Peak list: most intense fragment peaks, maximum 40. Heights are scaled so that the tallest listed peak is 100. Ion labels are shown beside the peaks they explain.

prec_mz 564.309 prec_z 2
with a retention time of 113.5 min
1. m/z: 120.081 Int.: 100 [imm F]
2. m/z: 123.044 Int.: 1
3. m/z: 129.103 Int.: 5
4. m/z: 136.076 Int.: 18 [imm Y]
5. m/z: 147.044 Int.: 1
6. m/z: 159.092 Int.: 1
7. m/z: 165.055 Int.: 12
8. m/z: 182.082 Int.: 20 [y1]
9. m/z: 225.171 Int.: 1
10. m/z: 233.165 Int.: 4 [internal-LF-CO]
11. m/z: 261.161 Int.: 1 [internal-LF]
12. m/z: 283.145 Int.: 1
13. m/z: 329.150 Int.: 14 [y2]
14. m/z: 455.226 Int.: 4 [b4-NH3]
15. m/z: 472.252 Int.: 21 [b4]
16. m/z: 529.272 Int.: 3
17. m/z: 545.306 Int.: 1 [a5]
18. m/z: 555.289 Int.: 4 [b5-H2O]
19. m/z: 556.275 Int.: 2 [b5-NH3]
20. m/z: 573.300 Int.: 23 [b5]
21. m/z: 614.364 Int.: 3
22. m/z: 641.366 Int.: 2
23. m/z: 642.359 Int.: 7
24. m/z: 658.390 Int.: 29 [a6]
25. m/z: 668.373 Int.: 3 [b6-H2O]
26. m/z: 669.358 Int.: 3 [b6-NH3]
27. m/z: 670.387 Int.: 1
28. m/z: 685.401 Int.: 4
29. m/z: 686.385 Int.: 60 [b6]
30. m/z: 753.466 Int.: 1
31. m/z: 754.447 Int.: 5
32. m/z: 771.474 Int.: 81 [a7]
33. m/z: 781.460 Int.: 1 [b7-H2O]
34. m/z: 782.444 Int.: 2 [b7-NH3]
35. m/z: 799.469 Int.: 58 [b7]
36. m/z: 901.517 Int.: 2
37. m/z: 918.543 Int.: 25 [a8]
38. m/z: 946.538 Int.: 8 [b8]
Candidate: RLSDTLLFY
Confidence in the match: weak
Other contenders: NKTQTILFY [weak]
Different peptides fit this precursor.
Neutral mass: 1126.603 Da

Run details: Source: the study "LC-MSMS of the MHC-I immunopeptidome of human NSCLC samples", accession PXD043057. This one is from Homo sapiens. Conditions of this sample: material: lung tumor tissue; clinical group: non-small cell lung carcinoma; extract: MHC class I immunoprecipitation (W6/32), eluted peptides. No digest: the peptides were measured without adding a protease. These spectra were measured on orbitrap.